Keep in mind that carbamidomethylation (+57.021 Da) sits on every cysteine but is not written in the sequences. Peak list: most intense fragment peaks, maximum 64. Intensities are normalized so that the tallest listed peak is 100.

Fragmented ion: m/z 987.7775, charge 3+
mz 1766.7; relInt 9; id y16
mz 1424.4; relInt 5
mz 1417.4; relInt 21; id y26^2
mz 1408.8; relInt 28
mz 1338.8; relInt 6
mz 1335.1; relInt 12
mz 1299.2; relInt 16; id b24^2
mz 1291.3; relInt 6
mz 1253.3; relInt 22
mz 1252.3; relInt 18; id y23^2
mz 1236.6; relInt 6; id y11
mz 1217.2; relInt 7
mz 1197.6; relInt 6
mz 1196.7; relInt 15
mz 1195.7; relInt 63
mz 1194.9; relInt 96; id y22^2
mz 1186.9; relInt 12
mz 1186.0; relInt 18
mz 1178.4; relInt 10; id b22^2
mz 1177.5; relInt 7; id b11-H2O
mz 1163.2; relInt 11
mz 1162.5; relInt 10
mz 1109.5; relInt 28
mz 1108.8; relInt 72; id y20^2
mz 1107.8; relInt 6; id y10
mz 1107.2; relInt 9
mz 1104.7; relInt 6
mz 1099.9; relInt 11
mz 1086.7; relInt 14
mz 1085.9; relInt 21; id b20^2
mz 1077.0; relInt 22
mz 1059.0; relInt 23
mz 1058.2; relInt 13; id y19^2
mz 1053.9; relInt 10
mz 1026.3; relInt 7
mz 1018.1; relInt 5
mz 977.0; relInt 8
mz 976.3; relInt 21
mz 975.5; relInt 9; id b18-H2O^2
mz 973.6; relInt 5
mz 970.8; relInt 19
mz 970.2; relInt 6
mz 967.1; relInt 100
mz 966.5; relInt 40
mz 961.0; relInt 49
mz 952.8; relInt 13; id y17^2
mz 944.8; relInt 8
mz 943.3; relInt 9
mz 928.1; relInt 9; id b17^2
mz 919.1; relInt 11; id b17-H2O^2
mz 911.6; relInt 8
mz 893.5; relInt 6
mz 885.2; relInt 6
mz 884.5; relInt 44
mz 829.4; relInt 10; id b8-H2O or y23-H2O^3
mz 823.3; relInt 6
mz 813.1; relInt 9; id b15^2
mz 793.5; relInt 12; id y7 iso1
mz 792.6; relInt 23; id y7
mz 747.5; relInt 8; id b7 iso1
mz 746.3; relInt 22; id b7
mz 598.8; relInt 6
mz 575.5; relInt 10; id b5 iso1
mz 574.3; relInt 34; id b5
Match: KSNEN(deam)GDTPNHPM(ox)GQTELSDGQLEAFK (medium, 70%); or KSNENGDTPNHPM(ox)GQ(deam)TELSDGQLEAFK (very low, 10%); or none of these (very low, 20%)
The fragments leave the site open.

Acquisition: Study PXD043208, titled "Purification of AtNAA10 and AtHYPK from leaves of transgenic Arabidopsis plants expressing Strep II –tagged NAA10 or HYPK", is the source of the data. Source organism: Arabidopsis thaliana. Conditions of this sample: material: leaf; time: 6 weeks after germination; medium: soil, short-day; extract: Strep-Tactin XT affinity pull-down eluate. The digesting enzyme was trypsin. For these measurements the instrument was Q Exactive HF and fragmentation was done by CID. Low-resolution MS/MS; allow 0.5 m/z on fragment masses.